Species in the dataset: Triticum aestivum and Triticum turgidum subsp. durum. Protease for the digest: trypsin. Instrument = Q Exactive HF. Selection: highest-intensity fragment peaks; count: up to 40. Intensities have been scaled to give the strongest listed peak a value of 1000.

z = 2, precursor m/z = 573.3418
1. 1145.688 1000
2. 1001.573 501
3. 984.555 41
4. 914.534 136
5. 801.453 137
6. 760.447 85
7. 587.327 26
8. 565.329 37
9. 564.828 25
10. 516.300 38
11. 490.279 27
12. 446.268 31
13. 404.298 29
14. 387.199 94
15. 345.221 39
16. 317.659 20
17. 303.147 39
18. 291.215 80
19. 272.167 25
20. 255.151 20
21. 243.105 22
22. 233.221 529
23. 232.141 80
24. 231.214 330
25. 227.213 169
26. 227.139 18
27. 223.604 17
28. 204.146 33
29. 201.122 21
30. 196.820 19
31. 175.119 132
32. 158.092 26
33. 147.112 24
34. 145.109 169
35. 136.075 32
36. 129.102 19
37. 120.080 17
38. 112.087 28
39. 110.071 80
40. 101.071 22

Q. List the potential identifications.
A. [iTRAQ4plex]-SINQITGLR
Est. probability: 0.99
Competing matches: nothing close

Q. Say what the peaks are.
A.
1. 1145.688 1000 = unassigned
2. 1001.573 501 = unassigned
3. 984.555 41 = unassigned
4. 914.534 136 = y8
5. 801.453 137 = b6
6. 760.447 85 = unassigned
7. 587.327 26 = b4
8. 565.329 37 = unassigned
9. 564.828 25 = parent-NH3++
10. 516.300 38 = unassigned
11. 490.279 27 = unassigned
12. 446.268 31 = y4
13. 404.298 29 = unassigned
14. 387.199 94 = unassigned
15. 345.221 39 = b2
16. 317.659 20 = unassigned
17. 303.147 39 = unassigned
18. 291.215 80 = unassigned
19. 272.167 25 = unassigned
20. 255.151 20 = unassigned
21. 243.105 22 = unassigned
22. 233.221 529 = unassigned
23. 232.141 80 = b1
24. 231.214 330 = unassigned
25. 227.213 169 = unassigned
26. 227.139 18 = unassigned
27. 223.604 17 = unassigned
28. 204.146 33 = a1
29. 201.122 21 = unassigned
30. 196.820 19 = unassigned
31. 175.119 132 = y1
32. 158.092 26 = y1-NH3
33. 147.112 24 = unassigned
34. 145.109 169 = cleaved tag
35. 136.075 32 = unassigned
36. 129.102 19 = unassigned
37. 120.080 17 = unassigned
38. 112.087 28 = immonium R-NH3
39. 110.071 80 = unassigned
40. 101.071 22 = immonium Q

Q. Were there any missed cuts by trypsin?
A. Zero missed sites.